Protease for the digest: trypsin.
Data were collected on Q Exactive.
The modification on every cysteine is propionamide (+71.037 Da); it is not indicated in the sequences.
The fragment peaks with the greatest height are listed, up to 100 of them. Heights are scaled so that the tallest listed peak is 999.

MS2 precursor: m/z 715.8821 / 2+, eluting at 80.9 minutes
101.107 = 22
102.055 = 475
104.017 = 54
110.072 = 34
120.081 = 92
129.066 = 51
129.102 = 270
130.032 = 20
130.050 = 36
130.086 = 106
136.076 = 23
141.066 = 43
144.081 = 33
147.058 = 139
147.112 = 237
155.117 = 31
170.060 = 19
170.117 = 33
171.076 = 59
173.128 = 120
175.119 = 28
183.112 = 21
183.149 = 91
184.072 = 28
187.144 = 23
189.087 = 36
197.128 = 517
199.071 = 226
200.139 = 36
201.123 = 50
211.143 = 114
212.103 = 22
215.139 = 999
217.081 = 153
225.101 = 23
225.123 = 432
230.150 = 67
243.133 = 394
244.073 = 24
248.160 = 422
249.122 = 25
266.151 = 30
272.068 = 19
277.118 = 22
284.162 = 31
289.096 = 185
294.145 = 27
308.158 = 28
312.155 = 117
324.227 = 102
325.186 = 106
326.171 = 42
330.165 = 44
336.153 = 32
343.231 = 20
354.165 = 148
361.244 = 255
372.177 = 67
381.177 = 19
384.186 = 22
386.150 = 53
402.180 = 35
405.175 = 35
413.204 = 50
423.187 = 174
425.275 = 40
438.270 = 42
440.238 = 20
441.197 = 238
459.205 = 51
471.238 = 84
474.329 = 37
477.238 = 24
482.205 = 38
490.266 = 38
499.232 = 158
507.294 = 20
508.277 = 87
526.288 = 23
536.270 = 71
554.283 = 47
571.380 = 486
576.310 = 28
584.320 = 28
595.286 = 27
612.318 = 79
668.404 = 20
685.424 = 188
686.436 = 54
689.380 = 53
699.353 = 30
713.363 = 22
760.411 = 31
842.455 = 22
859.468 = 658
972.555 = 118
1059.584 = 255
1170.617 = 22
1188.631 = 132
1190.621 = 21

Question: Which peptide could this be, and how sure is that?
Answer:
* ELESICNPIITK (prob. 99%)

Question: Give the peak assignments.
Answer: 101.11 -> immonium K, 102.06 -> a1, 129.10 -> y1-H2O, 130.09 -> y1-NH3, 147.11 -> y1, 173.13 -> internal-SI-CO, 183.11 -> internal-SI-H2O, 183.15 -> internal-PI-CO, 189.09 -> internal-ES-CO, 199.07 -> internal-ES-H2O, 201.12 -> internal-SI, 211.14 -> internal-PI, 212.10 -> internal-NP, 215.14 -> a2, 217.08 -> internal-ES, 225.12 -> b2-H2O, 230.15 -> y2-H2O, 243.13 -> b2, 248.16 -> y2, 289.10 -> internal-CN, 312.16 -> internal-LES-H2O, 324.23 -> internal-PII, 325.19 -> internal-NPI, 330.17 -> internal-LES, 343.23 -> y3-H2O, 354.17 -> b3-H2O, 361.24 -> y3, 372.18 -> b3, 386.15 -> internal-CNP, 402.18 -> internal-ICN, 425.28 -> internal-PIIT, 438.27 -> internal-NPII, 441.20 -> b4-H2O, 459.21 -> b4, 474.33 -> y4, 499.23 -> internal-ICNP, 554.28 -> b5-H2O, 571.38 -> y5, 685.42 -> y6, 859.47 -> y7, 972.56 -> y8, 1059.58 -> y9, 1170.62 -> y10-H2O, 1188.63 -> y10